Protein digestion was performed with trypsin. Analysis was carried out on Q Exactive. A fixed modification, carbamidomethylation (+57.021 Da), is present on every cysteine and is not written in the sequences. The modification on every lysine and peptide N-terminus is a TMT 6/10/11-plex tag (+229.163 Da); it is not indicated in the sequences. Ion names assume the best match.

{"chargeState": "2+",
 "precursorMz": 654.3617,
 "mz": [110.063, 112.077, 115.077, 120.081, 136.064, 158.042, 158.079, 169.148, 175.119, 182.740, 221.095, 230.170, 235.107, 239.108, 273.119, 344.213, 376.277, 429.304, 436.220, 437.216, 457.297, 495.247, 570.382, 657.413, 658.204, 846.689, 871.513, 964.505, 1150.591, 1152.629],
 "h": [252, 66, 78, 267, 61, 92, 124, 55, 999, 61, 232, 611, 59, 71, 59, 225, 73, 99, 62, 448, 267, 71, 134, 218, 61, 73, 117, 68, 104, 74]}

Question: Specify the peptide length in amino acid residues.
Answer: A total of 9 residues.

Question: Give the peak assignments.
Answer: 175.119 y1; 230.170 intact tag; 437.216 y3; 457.297 b2; 120.081 imm F; 344.213 b1; 657.413 b4; 570.382 b3; 871.513 b6; 429.304 a2; 964.505 y8; 273.119 y2-17

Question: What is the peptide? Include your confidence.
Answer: {"NLLSVDFDR": "high"}

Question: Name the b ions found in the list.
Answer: b1, b2, b3, b4 and b6.

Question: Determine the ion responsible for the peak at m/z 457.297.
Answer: m/z 457.297 corresponds to b2, i.e. the first 2 residues (NL), charge 1+.